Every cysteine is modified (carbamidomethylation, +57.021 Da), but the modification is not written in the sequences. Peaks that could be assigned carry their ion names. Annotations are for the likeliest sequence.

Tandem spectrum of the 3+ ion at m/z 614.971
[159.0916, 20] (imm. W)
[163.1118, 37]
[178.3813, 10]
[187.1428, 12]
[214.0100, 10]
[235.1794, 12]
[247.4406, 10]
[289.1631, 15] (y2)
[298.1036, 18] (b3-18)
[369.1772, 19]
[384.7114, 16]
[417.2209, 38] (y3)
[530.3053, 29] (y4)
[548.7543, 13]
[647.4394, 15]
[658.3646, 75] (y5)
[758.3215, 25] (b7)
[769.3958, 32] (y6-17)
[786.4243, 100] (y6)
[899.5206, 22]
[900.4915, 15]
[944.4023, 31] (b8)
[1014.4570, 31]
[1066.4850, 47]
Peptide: EGEVDLDWLQQLQNR
Est. probability: 99%
Formula: C79H123N23O28 | Matched intensity: 59% | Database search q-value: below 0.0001 | Measured neutral mass: 1841.891 Da | Order taken from the database: E1-D7, N14-R15

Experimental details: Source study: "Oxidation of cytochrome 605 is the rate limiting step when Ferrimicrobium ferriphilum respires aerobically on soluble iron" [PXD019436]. Biological source: Ferrimicrobium acidiphilum DSM 19497. Cells lysed in 1% SDS with sonication, reduced with TCEP, alkylated with iodoacetamide, chloroform-methanol precipitated, trypsin digested, SepPak cleaned, basic reverse phase fractionated into 12 fractions; nano C18 LC on Orbitrap Fusion, DDA HCD. Conditions of this sample: strain: DSM 19497; material: cells. The peptides result from digestion with trypsin. MS2 spectra: HCD, acquired on Orbitrap Fusion.